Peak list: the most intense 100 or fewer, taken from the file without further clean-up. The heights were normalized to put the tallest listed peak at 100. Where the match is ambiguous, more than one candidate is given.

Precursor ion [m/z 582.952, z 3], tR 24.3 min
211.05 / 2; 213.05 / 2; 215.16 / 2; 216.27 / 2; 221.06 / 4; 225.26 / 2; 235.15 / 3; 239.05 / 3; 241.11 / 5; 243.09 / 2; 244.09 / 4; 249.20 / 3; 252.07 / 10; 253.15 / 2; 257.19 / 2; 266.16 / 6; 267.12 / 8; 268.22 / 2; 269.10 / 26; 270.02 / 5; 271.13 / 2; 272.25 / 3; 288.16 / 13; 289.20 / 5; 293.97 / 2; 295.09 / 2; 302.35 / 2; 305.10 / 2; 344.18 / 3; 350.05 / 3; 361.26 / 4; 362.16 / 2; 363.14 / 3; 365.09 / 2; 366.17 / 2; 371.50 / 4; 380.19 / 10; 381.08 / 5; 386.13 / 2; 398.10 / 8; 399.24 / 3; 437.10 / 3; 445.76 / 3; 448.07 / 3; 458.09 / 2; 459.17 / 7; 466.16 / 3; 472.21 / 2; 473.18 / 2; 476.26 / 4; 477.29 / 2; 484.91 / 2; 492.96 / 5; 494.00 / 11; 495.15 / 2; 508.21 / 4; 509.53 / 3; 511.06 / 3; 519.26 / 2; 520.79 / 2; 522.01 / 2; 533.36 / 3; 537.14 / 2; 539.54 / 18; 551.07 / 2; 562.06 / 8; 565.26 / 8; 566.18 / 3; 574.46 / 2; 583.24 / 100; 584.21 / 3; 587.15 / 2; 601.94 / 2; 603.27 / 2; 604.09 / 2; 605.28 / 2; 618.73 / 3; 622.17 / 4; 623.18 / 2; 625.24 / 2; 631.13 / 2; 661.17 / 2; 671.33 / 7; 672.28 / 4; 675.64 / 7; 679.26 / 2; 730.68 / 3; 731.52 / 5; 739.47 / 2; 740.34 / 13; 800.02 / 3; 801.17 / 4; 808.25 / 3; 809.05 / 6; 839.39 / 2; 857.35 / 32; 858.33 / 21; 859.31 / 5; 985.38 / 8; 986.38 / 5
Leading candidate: MHELNHKGEYFSVR (0.99)
PTMs: none
Calculated mass: 1745.8308 Da
Explained intensity: 35%
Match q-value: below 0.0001
From protein: N-acetyl-S-(2-succino)cysteine monooxygenase (scmK, P54950)
Protein positions: 187-200
Neutral mass: 1745.834 Da
Order not fixed by the main ion series: G8-E9, S12-R14
Labelled peaks: {"857.35": "y7", "269.10": "b2", "858.33": "y7 iso1", "539.54": "y13^3", "740.34": "y12^2", "380.19": "b3-H2O", "398.10": "b3", "985.38": "y8", "562.06": "y9^2", "675.64": "y11^2", "671.33": "y5", "241.11": "a2", "986.38": "y8 iso1", "508.21": "y4", "361.26": "y3", "445.76": "b7^2", "399.24": "b3 iso1", "618.73": "y10^2", "344.18": "y3-NH3", "839.39": "y7-H2O", "625.24": "b5"}

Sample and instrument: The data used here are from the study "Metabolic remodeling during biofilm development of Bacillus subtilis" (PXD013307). Material from Bacillus subtilis subsp. subtilis NCIB 3610 = ATCC 6051 = DSM 10 was analysed. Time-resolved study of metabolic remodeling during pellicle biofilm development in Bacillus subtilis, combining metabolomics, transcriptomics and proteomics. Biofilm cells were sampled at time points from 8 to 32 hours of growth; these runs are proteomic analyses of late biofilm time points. Sample conditions: strain: NCIB 3610; material: pellicle biofilm cells; time: 28 h. Proteolysis was carried out with trypsin. MS/MS fragmentation: HCD. Fragments were measured at unit resolution, so match them within 0.5 m/z.